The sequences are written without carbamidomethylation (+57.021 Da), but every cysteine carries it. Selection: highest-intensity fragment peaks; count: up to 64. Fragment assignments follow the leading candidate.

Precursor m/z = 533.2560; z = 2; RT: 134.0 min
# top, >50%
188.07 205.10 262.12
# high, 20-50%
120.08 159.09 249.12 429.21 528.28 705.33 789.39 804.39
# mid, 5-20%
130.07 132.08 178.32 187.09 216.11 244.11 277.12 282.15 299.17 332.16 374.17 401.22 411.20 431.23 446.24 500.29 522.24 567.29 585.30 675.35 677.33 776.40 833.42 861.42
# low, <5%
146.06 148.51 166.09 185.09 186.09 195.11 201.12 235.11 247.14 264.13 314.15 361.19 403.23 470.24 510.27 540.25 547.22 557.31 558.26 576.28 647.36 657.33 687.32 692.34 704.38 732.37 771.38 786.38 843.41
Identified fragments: 205.10 is y1 +W, 262.12 is y2 +G, 361.19 is y3 +V, 692.34 is y6 +PSF, 789.39 is y7 +P, 277.12 is b2 +FE, 374.17 is b3 +P, 558.26 is b5 +PS, 705.33 is b6 +F, 804.39 is b7 +V, 861.42 is b8 +G, 187.09 is y1-H2O, 244.11 is y2-H2O, 771.38 is y7-H2O, 540.25 is b5-H2O, 687.32 is b6-H2O, 786.38 is b7-H2O, 843.41 is b8-H2O, 249.12 is a2, 677.33 is a6, 776.40 is a7, 833.42 is a8, 185.09 is int(PS), 195.11 is int(PP), 235.11 is int(SF), 247.14 is int(FV), 264.13 is int(PPS-H2O), 282.15 is int(PPS), 314.15 is int(PSF-H2O), 332.16 is int(PSF), 429.21 is int(PPSF), 431.23 is int(PSFV), 528.28 is int(PPSFV), 585.30 is int(PPSFVG), 120.08 is immonium F, 159.09 is immonium W
ID: FEPPSFVGW [near certain]
PTMs: none | Calculated mass: 1064.4967 Da | Error: +0.7 ppm | Cleavages seen: 6 of 8 | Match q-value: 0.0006 | Termini: one end was not made by the enzyme | Stretches of unproven order: F1-E2, P4-S5

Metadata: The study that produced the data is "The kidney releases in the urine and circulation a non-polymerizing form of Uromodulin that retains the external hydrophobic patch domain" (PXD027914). Sample source (organism): Homo sapiens. Experimental condition: method: Orbitrap Fusion Lumos, chymotrypsin digest, EThcD. Digestion was done with chymotrypsin. The fragments were produced by HCD.